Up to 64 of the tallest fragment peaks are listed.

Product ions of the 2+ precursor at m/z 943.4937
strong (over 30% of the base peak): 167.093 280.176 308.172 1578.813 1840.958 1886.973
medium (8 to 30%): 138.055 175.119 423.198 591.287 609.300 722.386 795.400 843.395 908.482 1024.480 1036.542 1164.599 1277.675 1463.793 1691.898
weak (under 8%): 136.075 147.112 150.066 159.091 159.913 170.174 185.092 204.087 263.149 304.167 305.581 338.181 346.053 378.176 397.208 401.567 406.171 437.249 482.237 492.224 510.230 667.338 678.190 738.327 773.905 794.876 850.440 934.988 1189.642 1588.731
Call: (cam)-HLDSVLQQLQTEVYR 0.50; else H(cam)LDSVLQQLQTEVYR 0.40
The fragments leave the site open.
Protein match: Insulin-like growth factor-binding protein 6 (IGFBP6, P24592)
Explained peaks, taking the likeliest candidate:
imm Y 136.075
a(1) 167.093
y(1) 175.119
a(2) 280.176
b(2) 308.172
y(2) 338.181
b(3) 423.198
y(3) 437.249
a(4) 482.237
b(4)-H2O 492.224
b(4) 510.230
b(5)-H2O 591.287
b(5) 609.300
y(5) 667.338
b(6) 722.386
y(6) 795.400
b(7) 850.440
y(7) 908.482
precursor-NH3²⁺ 934.988
y(8) 1036.542
y(9) 1164.599
y(10) 1277.675
y(12) 1463.793
y(13) 1578.813
y(14) 1691.898

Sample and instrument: Sample: Homo sapiens. Sample conditions: material: cerebrospinal fluid. Enzyme: trypsin. Acquisition was done on Q Exactive. The peak lists were processed by MaxQuant, which moves fragments of known charge to their 1+ m/z.